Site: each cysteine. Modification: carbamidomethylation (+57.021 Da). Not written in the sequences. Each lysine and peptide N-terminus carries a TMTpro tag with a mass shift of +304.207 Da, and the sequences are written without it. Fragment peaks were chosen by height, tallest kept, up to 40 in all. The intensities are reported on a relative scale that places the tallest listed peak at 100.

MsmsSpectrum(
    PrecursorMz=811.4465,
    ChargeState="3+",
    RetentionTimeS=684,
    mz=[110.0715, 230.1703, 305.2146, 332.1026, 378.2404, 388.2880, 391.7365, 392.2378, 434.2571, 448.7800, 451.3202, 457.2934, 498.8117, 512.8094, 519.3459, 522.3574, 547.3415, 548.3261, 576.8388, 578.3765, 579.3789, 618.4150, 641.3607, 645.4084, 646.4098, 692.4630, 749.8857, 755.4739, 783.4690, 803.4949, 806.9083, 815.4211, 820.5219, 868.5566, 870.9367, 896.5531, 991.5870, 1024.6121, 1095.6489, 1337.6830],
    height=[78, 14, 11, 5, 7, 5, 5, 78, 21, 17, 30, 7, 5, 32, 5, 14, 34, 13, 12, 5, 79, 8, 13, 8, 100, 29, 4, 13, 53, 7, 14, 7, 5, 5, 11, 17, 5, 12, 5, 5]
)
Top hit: EIVHLQAGQ(+0.98)CGNQIGAK
Chance of being right: 50%
Runners-up: EIVHIQAGQ(+0.98)CGNQIGAK (prob. 50%)
I/L variants: identical fragment masses.
Peaks accounted for (best match): 451.3202 = y1; 522.3574 = y2; 579.3789 = y3; 692.4630 = y4; 820.5219 = y5; 991.5870 = y7; 1337.6830 = y10; 434.2571 = b1; 547.3415 = b2; 646.4098 = b3; 783.4690 = b4; 392.2378 = b4++; 896.5531 = b5; 448.7800 = b5++; 1024.6121 = b6; 512.8094 = b6++; 1095.6489 = b7; 548.3261 = b7++; 576.8388 = b8++; 641.3607 = b9++; 749.8857 = b11++; 806.9083 = b12++; 870.9367 = b13++; 803.4949 = y5-NH3; 519.3459 = a2; 618.4150 = a3; 755.4739 = a4; 868.5566 = a5; 332.1026 = int(CGN); 110.0715 = H immonium; 305.2146 = whole tag

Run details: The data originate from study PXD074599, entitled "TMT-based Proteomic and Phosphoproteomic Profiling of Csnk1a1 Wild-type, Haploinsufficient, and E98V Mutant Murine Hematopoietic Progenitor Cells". Sample organism: Mus musculus. Sample conditions: material: hematopoietic progenitor cells; extract: total proteome; mixed genotypes: Csnk1a1 wild type, heterozygous floxed, haploinsufficient, E98V mutant; fraction: 28. Cleaved with trypsin. Precursors were fragmented using HCD; instrument: Orbitrap Exploris 480.